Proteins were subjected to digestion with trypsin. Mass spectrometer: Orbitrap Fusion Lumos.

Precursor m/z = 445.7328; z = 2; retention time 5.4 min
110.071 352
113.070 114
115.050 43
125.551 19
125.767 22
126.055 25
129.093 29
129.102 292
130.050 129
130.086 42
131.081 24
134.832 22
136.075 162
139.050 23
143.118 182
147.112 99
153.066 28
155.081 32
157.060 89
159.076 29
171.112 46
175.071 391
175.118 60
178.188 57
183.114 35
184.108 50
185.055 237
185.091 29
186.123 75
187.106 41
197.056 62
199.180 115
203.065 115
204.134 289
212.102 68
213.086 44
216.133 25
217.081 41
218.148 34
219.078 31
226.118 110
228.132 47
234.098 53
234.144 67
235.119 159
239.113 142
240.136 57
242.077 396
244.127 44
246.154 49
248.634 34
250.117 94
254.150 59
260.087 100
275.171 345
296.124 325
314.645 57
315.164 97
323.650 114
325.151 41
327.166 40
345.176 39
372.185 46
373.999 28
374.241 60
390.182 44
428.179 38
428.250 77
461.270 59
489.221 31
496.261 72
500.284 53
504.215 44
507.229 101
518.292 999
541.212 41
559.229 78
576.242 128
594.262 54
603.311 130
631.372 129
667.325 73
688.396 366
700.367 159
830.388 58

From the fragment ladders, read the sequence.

Neutral precursor mass: 889.451 Da, from m/z 445.7328 at charge 2+.

y ladder (C-terminus first), start = water + proton (19.018):
y1 147.112: +128.094 = K
y2 204.134: +57.022 = G
y3 275.171: +71.037 = A
y4 374.241: +99.070 = V
y5 461.270: +87.029 = S
y6 518.292: +57.022 = G
y7 631.372: +113.080 = L/I
y8 688.396: +57.024 = G
Interval from the last y ion to the full peptide (MH+): 202.06 = maybe A + M, or D + S; order not shown

b fragments, read from the N-terminus, starting with one proton (1.007):
b2 203.065: +202.058 = maybe A + M, or D + S; order not shown
b3 260.087: +57.022 = G

Combined: <202.058>GLGSVAGK. These steps give only the mass of each gap. L stands for leucine or isoleucine, which have the same mass.

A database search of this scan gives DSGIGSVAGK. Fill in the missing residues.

202.058 Da is DS, whose residues add up to 202.059.
The whole peptide comes to 889.451 Da, against 889.451 measured.

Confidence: 0.99
Annotated peaks: y1-H2O = 129.102, y1-NH3 = 130.086, GI-CO internal = 143.118, y1 = 147.112, GI internal = 171.112, a2 = 175.071, b2-H2O = 185.055, y2-H2O = 186.123, y2-NH3 = 187.106, b2 = 203.065, y2 = 204.134, GSV-H2O internal = 226.118, GIG internal = 228.132, b3-H2O = 242.077, GSV internal = 244.127, b3 = 260.087, y3 = 275.171, SGIG internal = 315.164, y4 = 374.241, y5 = 461.270, y6-H2O = 500.284, y6 = 518.292, y7 = 631.372, y8 = 688.396